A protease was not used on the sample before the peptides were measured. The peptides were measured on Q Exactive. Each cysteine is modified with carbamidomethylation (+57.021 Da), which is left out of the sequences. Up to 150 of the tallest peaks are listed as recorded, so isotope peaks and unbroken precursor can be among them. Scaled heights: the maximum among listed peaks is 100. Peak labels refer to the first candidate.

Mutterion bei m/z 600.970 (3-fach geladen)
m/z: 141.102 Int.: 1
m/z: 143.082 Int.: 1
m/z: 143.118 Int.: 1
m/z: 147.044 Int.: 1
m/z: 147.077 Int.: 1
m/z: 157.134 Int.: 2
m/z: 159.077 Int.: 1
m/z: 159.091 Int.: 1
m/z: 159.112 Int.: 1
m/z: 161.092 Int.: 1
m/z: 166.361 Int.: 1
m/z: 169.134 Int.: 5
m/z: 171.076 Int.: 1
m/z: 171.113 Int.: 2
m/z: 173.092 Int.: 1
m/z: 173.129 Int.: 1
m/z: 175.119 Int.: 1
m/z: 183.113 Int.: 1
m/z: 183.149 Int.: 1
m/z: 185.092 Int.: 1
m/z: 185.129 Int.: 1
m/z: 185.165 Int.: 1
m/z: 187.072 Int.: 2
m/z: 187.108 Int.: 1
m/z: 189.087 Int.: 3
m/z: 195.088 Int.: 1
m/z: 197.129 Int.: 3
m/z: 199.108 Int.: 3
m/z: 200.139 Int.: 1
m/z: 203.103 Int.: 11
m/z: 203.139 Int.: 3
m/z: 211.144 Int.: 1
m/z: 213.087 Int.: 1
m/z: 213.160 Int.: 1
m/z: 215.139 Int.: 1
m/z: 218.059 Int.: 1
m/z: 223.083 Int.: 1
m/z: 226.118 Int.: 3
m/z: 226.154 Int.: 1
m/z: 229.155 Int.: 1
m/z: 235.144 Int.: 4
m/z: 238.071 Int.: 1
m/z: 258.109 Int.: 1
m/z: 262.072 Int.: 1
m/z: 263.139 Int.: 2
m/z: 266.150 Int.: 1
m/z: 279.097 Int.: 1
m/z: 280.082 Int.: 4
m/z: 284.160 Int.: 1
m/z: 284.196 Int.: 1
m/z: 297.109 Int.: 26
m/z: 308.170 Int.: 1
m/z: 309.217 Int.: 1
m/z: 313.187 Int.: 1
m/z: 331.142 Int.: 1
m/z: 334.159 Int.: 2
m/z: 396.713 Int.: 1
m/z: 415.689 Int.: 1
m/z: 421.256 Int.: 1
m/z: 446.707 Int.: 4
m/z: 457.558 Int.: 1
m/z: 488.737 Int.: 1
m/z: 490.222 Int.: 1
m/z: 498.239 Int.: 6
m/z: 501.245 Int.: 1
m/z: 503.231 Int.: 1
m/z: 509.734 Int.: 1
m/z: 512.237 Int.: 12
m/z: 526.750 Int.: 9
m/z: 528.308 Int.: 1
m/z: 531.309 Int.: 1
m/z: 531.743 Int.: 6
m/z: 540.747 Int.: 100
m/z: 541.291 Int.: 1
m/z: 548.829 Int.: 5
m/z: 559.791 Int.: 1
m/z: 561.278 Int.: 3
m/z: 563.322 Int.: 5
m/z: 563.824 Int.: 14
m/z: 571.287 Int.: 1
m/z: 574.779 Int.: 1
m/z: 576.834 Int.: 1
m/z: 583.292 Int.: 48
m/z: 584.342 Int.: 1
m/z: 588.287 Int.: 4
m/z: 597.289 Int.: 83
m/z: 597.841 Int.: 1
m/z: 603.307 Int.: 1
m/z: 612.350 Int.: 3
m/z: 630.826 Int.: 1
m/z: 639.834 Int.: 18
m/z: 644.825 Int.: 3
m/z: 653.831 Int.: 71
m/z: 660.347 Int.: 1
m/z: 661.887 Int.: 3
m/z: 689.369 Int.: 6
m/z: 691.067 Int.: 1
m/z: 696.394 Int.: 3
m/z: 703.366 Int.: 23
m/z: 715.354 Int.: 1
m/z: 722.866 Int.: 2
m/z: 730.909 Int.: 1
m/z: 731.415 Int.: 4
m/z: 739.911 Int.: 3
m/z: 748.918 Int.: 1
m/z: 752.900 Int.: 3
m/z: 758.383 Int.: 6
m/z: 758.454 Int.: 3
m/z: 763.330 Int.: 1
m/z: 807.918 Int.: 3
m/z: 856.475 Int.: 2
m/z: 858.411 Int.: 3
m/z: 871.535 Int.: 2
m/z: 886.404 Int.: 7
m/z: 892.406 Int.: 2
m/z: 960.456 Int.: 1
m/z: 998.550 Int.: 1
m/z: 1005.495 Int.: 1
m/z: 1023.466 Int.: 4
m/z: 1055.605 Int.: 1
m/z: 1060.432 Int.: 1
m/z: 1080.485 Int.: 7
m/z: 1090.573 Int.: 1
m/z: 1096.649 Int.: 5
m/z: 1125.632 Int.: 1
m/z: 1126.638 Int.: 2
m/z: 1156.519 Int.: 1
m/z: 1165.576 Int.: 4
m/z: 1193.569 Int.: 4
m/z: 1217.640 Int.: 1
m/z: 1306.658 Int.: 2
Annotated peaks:
540.75	b10++
597.29	b11++
653.83	b12++
297.11	y2
703.37	b13++
512.24	b9++
886.40	b8
1080.49	b10
531.74	b10-H2O++
1193.57	b11
1165.58	a11
235.14	internal VY-CO
1023.47	b9
588.29	b11-H2O++
644.83	b12-H2O++
858.41	a8
752.90	b14++
189.09	b2
263.14	internal VY
171.11	internal GI
1306.66	b12
161.09	a2
143.12	internal GI-CO
195.09	internal HG
503.23	b9-H2O++
213.16	internal IV
421.26	internal HGII
258.11	b3-H2O
171.08	b2-H2O
185.17	internal IV-CO
279.10	y2-H2O
284.20	internal GII
308.17	internal HGI
Candidate: TSSYYRGAHGIIVVYD
Confidence: 99%
Formula: C82H121N21O25; Explained intensity: 60%; Bond coverage: 8 of 15; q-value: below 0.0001; Observed mass: 1799.888 Da; Order not shown by the fragments: T1-S2, S3-A8, Y15-D16